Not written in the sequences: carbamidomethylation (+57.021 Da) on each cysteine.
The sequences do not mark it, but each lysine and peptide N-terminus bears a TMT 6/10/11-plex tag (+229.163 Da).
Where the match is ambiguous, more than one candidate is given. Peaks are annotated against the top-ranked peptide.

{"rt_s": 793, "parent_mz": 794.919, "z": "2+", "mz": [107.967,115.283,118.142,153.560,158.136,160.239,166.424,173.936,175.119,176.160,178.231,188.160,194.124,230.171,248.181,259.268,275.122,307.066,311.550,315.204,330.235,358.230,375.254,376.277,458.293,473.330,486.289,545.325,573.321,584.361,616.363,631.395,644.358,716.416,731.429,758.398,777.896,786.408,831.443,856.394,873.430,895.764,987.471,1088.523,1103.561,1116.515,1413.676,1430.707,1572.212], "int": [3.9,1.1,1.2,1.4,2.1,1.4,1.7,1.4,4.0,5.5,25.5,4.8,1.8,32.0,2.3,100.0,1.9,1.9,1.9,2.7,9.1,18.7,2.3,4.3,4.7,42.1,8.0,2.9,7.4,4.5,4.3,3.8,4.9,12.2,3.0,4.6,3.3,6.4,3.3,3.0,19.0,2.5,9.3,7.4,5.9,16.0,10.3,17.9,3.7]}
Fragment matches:
y1 +K: 376.277
y2 +P: 473.330
y4 +NE: 716.416
y5 +D: 831.443
y8 +SAN: 1103.561
b1 +Q: 358.230
b2 +Q: 486.289
b3 +S: 573.321
b4 +A: 644.358
b5 +N: 758.398
b6 +D: 873.430
b7 +N: 987.471
b8 +E: 1116.515
y3-H2O: 584.361
a1: 330.235
a2: 458.293
a3: 545.325
a4: 616.363
a8: 1088.523
precursor-NH3²⁺: 786.408
intact tag: 230.171
Candidate: QQSANDNEPK
Posterior probability: 99%
Lower-ranked matches: n/a
Mods: only the fixed ones
Matched intensity: 51%
Organism: Bacillus subtilis
Order taken from the database: none

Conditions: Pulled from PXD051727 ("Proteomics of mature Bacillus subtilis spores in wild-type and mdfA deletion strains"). The sample was sourced from Bacillus subtilis PY79. Digest: trypsin. Data were collected on Orbitrap Fusion.